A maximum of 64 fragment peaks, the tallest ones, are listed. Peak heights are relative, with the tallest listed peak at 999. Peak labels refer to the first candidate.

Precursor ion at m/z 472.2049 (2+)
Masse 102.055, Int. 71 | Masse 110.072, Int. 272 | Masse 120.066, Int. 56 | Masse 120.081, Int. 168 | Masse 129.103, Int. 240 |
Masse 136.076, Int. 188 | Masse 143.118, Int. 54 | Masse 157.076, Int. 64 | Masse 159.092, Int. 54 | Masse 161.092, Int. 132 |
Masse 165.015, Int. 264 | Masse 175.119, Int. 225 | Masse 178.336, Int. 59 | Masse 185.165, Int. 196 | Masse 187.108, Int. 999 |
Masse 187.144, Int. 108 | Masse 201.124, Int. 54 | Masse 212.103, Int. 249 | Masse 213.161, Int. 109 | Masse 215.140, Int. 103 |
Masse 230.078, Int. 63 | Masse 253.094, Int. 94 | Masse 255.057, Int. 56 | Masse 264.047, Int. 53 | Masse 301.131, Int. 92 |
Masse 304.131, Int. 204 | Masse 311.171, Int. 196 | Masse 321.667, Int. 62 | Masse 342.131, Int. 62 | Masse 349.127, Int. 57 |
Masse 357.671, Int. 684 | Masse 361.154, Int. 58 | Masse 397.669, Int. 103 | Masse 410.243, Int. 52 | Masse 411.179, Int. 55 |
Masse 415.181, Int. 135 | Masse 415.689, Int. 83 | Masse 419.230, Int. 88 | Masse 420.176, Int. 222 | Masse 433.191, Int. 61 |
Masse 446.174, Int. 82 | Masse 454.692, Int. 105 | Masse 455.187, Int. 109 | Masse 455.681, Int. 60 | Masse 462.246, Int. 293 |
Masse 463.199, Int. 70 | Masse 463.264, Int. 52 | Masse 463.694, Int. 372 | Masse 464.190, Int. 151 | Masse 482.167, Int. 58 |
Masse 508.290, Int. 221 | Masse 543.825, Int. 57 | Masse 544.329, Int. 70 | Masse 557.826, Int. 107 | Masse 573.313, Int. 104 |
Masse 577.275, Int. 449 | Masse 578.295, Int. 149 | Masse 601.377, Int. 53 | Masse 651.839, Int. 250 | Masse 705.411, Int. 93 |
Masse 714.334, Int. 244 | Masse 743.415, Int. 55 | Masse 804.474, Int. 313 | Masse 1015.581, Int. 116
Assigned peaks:
175.119: y1
462.246: y3
577.275: y4
714.334: y5
357.671: y5^2
415.181: y6^2
230.078: b2
482.167: b4
349.127: b3-H2O
463.199: precursor-H2O^2
463.694: precursor-NH3^2
110.072: Imm-H
159.092: Imm-W
Candidate peptides:
* NDHDWTR (98%)
Modified residues: none
Formula: C39H54N14O14
Calculated mass: 942.3944 Da
Precursor error: +0.9 ppm
Bonds covered: 5 of 6
Source protein: Semenogelin-2 (SEMG2, Q02383)
Protein's organism: Homo sapiens
Specificity: one end was not made by the enzyme

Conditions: The origin of the sample is Homo sapiens. Sample conditions: material: sperm; extract: acid-extracted protamines, gel bands of protamine 1 and 2. The proteins underwent trypsin digestion. Tandem mass spectra were obtained on Orbitrap Fusion Lumos.